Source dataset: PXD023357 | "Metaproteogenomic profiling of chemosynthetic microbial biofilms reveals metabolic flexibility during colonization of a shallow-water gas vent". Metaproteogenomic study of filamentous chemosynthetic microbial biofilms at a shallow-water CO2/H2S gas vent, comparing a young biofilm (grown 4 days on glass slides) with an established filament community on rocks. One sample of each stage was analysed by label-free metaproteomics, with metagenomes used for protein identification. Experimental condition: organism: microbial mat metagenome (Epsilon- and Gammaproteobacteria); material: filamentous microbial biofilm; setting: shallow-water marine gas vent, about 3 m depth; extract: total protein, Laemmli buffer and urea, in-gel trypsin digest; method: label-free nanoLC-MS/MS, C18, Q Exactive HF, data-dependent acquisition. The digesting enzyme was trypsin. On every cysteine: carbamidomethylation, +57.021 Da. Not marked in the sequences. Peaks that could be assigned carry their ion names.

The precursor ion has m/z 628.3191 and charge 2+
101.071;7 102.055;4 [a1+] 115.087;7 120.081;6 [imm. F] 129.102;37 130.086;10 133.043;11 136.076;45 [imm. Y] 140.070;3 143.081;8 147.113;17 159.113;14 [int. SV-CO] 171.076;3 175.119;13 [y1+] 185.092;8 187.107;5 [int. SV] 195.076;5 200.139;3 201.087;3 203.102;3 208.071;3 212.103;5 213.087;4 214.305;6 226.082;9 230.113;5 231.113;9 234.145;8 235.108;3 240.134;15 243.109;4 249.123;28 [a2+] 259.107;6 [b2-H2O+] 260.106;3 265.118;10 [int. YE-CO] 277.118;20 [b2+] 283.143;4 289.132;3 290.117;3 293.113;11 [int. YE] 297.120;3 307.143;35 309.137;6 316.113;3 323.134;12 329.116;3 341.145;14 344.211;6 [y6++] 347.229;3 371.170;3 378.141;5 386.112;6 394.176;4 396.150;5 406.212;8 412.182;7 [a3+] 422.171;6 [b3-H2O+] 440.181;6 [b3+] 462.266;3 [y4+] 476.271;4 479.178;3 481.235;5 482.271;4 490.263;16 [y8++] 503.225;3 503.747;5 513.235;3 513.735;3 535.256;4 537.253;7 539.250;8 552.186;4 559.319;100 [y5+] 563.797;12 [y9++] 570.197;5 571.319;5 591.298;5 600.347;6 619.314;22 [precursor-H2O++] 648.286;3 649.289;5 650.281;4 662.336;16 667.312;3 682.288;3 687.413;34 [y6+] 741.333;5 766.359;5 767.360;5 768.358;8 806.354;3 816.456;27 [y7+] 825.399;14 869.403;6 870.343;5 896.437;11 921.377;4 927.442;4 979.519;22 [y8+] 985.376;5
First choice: EFYEKPTSVR
Posterior probability: 0.99
Next best: none found
Modifications: none
Monoisotopic mass: 1254.6245 Da
Error: -0.6 ppm
Bonds covered: 7 of 9
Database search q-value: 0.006
Measured neutral mass: 1254.624 Da
Stretches of unproven order: T7-V9